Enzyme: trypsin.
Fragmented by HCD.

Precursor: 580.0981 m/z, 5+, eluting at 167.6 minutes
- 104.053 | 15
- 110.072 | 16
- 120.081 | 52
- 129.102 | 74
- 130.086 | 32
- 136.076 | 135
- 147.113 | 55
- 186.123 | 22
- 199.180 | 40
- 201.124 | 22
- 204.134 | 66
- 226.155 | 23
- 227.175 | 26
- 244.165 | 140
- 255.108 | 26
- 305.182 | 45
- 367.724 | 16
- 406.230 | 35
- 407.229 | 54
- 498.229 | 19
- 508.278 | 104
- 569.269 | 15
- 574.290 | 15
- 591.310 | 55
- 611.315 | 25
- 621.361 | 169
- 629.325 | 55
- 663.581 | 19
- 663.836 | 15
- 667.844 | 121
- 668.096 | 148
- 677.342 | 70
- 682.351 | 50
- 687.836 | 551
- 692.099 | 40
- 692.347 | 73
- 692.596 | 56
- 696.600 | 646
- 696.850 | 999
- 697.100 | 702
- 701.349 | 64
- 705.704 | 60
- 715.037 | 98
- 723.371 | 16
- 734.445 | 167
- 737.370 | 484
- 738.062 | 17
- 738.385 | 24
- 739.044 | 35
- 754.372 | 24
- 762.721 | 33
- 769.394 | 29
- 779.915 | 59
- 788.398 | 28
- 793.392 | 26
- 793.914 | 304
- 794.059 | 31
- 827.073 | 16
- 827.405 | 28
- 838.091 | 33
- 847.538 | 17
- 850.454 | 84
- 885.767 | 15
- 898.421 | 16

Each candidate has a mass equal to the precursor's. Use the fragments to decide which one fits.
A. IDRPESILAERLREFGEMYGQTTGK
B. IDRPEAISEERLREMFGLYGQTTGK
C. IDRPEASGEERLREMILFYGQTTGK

Option B, IDRPEAISEERLREMFGLYGQTTGK. Matching b and y ions: 12 for A, 17 for B and 15 for C.

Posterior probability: 0.99
Ions assigned:
  104.05 Imm-M
  120.08 Imm-F
  129.10 y1-18
  130.09 y1-17
  136.08 Imm-Y
  147.11 y1
  186.12 y2-18
  201.12 a2
  204.13 y2
  305.18 y3
  406.23 y4
  498.23 int. DRPE
  591.31 y6
  611.32 b5
  629.33 y16^3
  677.34 b17^3
  682.35 b6
  701.35 y18^3
  715.04 b18^3
  739.04 y19^3
  754.37 y7
  762.72 y20^3
  769.39 b19^3
  788.40 b20^3
  838.09 y22^3